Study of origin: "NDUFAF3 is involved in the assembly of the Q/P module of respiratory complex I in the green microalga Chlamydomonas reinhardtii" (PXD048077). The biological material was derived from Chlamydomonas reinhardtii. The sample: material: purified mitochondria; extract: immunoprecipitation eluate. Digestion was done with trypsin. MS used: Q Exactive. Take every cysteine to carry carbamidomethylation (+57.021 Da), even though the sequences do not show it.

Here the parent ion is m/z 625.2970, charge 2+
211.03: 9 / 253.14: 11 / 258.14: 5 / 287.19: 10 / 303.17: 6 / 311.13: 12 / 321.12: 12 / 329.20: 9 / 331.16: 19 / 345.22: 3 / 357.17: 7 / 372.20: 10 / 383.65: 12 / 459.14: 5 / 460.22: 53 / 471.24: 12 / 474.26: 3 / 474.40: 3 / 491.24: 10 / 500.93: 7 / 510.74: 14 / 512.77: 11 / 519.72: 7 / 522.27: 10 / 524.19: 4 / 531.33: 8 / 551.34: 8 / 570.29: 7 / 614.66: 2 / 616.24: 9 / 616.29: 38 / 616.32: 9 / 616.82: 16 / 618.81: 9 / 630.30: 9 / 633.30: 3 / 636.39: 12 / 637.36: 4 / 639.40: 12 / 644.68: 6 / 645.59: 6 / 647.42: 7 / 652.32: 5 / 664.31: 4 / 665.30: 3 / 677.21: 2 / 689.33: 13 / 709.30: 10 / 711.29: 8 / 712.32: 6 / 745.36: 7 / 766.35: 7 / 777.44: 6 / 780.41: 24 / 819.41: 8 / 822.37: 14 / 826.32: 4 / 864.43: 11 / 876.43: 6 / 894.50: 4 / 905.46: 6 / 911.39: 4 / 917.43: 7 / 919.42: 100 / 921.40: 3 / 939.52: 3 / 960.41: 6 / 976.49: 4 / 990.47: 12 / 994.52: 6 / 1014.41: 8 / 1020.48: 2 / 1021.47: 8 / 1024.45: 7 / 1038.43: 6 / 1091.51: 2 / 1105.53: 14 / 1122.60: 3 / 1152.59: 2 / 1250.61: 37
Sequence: GTATPGNEAEFR
Certainty: fairly high
Mods: none
Calculated mass: 1248.5735 Da
Mass error: +4.8 ppm
Bonds covered: 5 of 11
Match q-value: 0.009
From protein: Nucleoplasmin-like domain-containing protein (CHLRE_12g551050v5, A0A2K3D658)
Residues: 306-317
Taxon: Chlamydomonas reinhardtii
Order not shown by the fragments: G1-T2, G6-E8, A9-R12
Ion assignments:
331.16 → b4
460.22 → y8^2+
510.74 → y9^2+
522.27 → y4
616.29 → precursor-H2O^2+
633.30 → y5-H2O
711.29 → b8-NH3
822.37 → y7
919.42 → y8
1091.51 → y10